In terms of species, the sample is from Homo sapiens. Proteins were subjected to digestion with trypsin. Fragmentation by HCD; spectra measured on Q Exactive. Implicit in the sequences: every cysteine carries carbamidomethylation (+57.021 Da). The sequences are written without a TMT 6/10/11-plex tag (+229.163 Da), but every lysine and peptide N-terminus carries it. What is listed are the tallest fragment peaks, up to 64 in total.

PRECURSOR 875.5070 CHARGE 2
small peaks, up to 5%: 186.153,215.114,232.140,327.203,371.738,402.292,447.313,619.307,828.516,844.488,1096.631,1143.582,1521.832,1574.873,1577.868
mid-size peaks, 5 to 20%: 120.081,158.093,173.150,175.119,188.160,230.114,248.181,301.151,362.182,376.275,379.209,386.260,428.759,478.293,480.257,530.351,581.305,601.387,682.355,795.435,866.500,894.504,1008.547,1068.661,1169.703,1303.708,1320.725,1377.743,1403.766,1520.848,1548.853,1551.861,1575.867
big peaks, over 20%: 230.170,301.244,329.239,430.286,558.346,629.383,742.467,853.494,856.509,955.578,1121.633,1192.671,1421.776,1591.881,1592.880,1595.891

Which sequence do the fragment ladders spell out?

The precursor at m/z 875.5070 with charge 2+ has a neutral mass of 1748.999 Da.

y ions in order from the C-terminus, measured from water plus a proton (19.018):
y1 175.119: +156.101 = R
y2 232.140: +57.021 = G
y3 379.209: +147.069 = F
y4 480.257: +101.048 = T
y5 581.305: +101.048 = T
y6 682.355: +101.050 = T
y7 795.435: +113.080 = L/I
y8 894.504: +99.069 = V
y9 1008.547: +114.043 = N
y10 1121.633: +113.086 = L/I
y11 1192.671: +71.038 = A
y12 1320.725: +128.054 = Q
y13 1421.776: +101.051 = T
End of the y ladder to MH+: 328.23 = V with the terminal +229.16

b series, N-terminal residue first, counted from a proton (1.007):
b1 329.239: +328.232 = V with the terminal +229.16
b2 430.286: +101.047 = T
b3 558.346: +128.060 = Q
b4 629.383: +71.037 = A
b5 742.467: +113.084 = L/I
b6 856.509: +114.042 = N
b7 955.578: +99.069 = V
b8 1068.661: +113.083 = L/I
b9 1169.703: +101.042 = T

The peptide VTQALNVLTTTFGR is the match, with a theoretical mass of 1748.999 Da. The mass differences alone cannot distinguish L from I.

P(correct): 99%
Fragment matches:
120.081 Imm-F
158.093 y1-17
175.119 y1
215.114 y2-17
230.114 int(TQ)
230.170 cleaved tag
232.140 y2
301.151 int(TQA)
301.244 a1
327.203 int(LNV)
329.239 b1
362.182 y3-17
379.209 y3
402.292 a2
430.286 b2
480.257 y4
530.351 a3
558.346 b3
581.305 y5
601.387 a4
629.383 b4
682.355 y6
742.467 b5
795.435 y7
828.516 a6
856.509 b6
866.500 precursor-18(2+)
894.504 y8
955.578 b7
1008.547 y9
1068.661 b8
1121.633 y10
1169.703 b9
1192.671 y11
1303.708 y12-17
1320.725 y12
1403.766 y13-18
1421.776 y13